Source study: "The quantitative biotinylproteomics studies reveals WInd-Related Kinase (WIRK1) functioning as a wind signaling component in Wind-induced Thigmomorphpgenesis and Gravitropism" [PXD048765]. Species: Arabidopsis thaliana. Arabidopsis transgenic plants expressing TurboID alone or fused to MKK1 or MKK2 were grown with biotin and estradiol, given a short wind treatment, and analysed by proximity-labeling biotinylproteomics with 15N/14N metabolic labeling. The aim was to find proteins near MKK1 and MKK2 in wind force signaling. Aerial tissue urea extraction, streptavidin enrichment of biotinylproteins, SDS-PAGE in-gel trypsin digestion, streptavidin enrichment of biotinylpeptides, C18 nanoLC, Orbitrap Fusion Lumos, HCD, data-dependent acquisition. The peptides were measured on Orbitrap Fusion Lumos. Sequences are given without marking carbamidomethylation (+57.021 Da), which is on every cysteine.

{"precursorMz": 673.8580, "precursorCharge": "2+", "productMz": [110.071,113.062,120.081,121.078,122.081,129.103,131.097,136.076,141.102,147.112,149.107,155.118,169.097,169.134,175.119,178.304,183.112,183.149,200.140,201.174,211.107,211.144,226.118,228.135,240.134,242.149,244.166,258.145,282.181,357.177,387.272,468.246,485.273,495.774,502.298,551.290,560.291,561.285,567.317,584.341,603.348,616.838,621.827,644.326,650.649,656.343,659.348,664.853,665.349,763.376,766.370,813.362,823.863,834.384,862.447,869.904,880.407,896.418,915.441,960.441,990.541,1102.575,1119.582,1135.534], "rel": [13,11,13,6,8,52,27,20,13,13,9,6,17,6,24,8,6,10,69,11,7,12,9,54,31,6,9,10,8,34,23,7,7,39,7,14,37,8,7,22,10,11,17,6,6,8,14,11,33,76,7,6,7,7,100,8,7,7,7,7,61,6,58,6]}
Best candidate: NLEKVCTDLVR
Conf.: secure
Lower-ranked matches: none in contention
Modifications: only the fixed ones
Elemental formula: C56H99N17O19S
Calculated monoisotopic mass: 1345.7024 Da
Precursor neutral mass: 1345.701 Da
Order not shown by the fragments: L9-V10
Marked peaks: [(175.119, "y1"), (200.140, "a2"), (211.107, "b2-17"), (228.135, "b2"), (240.134, "int. EK-18"), (258.145, "int. EK"), (357.177, "b3"), (387.272, "y3"), (468.246, "b4-17"), (485.273, "b4"), (495.774, "y8^2+"), (502.298, "y4"), (551.290, "y9-18^2+"), (560.291, "y9^2+"), (567.317, "b5-17"), (584.341, "b5"), (603.348, "y5"), (616.838, "y10^2+"), (664.853, "precursor-18^2+"), (665.349, "precursor-17^2+"), (763.376, "y6"), (862.447, "y7"), (960.441, "b8"), (990.541, "y8"), (1119.582, "y9")]